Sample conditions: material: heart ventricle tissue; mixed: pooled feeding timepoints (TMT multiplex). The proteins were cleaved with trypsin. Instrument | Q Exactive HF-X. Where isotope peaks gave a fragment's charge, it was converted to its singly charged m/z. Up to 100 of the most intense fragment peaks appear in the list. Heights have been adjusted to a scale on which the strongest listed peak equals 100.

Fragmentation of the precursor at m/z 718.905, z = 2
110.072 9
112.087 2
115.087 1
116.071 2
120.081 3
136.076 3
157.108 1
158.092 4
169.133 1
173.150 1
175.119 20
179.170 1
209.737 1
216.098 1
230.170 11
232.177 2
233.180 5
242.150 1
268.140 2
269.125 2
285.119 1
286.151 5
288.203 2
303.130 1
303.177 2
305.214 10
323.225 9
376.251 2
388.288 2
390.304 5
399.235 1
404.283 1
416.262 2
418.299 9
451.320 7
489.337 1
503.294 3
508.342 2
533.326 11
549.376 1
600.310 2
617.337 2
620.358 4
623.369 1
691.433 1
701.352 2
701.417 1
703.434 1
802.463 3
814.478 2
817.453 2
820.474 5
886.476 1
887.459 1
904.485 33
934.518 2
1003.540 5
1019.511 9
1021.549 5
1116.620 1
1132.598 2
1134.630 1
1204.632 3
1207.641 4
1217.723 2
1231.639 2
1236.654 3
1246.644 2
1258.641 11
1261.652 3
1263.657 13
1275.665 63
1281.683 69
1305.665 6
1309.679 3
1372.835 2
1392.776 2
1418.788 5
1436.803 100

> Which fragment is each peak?
175.12  y1
303.18  y2
416.26  y3
503.29  y4
617.34  y5
817.45  y7
904.49  y8
1019.51  y9
418.30  b1
533.33  b2
620.36  b3
820.47  b5
934.52  b6
1021.55  b7
1134.63  b8
157.11  y1-H2O
158.09  y1-NH3
286.15  y2-NH3
399.24  y3-NH3
600.31  y5-NH3
701.35  y6-NH3
886.48  y8-H2O
887.46  y8-NH3
701.42  b4-H2O
802.46  b5-H2O
1003.54  b7-H2O
1116.62  b8-H2O
390.30  a1
1436.80  parent
285.12  int TNS-H2O
303.13  int TNS
112.09  immonium R-NH3
305.21  cleaved tag

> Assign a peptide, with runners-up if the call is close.
#1 [TMTpro]-LDSVTNSLQR: 0.99

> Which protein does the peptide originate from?
EMILIN-2 (EMILIN2, A0A9F2R3Z5), residues 754 to 763.